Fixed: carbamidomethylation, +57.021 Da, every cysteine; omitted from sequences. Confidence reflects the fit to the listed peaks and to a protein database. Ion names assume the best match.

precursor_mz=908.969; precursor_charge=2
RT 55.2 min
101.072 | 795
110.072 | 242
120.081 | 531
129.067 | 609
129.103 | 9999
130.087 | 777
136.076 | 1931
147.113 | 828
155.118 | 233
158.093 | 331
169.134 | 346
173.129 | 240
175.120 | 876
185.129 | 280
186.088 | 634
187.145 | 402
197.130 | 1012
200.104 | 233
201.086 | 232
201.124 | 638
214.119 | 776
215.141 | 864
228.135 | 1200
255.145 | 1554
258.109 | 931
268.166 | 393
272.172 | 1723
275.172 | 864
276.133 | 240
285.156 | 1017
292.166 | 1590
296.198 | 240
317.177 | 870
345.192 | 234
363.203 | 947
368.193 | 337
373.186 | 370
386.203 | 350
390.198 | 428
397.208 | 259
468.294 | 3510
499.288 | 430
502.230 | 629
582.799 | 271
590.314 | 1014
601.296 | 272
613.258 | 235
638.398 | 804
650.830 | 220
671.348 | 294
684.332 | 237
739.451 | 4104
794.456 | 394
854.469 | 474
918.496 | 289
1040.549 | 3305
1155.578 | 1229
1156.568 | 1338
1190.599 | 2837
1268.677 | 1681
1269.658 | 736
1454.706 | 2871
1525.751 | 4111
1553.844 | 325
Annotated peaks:
mz,ion
175.120,y1
272.172,y2
468.294,y4
638.398,y6
739.451,y7
854.469,y8
1040.549,y9
1155.578,y10
1268.677,y11
1454.706,y13
1525.751,y14
292.166,b2
363.203,b3
158.093,y1-NH3
255.145,y2-NH3
345.192,b3-H2O
101.072,internal-AG-CO
129.067,internal-AG
169.134,internal-PV-CO
197.130,internal-PV
258.109,internal-AGE
268.166,internal-GIP
386.203,internal-KAGE
136.076,imm(Y)
Hits: {"YKAGEIDWDTGIPVPR": 0.99}
Formula: C83H125N21O25
Theoretical neutral mass: 1815.9155 Da
Cleavages seen: 11 of 15
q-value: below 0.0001
Protein: Solute-binding protein family 5 domain-containing protein (HMPREF9195_01266, A0AA87NS15)
Protein positions: 261-276
Order not fixed by the main ion series: Y1-K2, G4-E5, G11-I12, P13-V14

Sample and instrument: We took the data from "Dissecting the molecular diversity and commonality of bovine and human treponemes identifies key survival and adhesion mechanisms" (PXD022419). Conditions of this sample: material: cell pellet. Digestion of the proteins employed trypsin. The spectra were recorded on Q Exactive.